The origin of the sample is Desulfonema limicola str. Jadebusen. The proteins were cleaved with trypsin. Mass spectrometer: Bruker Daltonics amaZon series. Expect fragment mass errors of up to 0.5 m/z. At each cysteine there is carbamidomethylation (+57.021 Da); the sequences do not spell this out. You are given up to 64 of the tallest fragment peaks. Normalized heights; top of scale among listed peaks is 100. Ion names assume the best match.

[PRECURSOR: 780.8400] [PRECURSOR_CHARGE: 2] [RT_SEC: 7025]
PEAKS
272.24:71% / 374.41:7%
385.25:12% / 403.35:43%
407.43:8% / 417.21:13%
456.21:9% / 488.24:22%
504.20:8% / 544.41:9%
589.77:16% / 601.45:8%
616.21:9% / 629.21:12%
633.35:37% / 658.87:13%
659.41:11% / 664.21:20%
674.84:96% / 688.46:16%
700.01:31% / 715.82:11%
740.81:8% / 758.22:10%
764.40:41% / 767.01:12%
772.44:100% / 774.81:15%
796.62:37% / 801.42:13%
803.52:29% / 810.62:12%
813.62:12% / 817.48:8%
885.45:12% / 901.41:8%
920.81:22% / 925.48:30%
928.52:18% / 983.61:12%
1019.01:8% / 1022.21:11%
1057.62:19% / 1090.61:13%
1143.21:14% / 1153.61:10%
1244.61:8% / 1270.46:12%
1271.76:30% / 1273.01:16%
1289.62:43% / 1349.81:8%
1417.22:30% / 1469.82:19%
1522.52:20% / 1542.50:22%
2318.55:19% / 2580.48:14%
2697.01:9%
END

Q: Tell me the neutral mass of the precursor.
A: Evaluating 2 × (m/z − 1.00728) gives 1559.665 Da.

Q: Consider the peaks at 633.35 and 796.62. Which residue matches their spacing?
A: Observed difference: 163.27. Matching residue: tyrosine (Y). Residue mass: 163.06.

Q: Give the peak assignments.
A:
272.24: y2 +PR
403.35: y3 +M
504.20: y4 +T
633.35: y5 +E
796.62: y6 +Y
925.48: y7 +E
1153.61: y9 +DI
658.87: y10^2+ +Y
715.82: y11^2+ +I
928.52: b7
1057.62: b8 +E
1289.62: b10 +TM
385.25: y3-H2O
1271.76: b10-H2O

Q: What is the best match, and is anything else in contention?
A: MIYDIEYETMPR
Confidence in the match: almost certain

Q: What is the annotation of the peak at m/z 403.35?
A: Identity of m/z 403.35: y3 - the last 3 residues (MPR), charge 1+.

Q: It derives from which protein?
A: Phenylacetate-coenzyme A ligase (dnl_27470, A0A975GGN4), residues 1 to 12.

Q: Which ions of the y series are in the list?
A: y2, y3, y4, y5, y6, y7, y9, y10 and y11.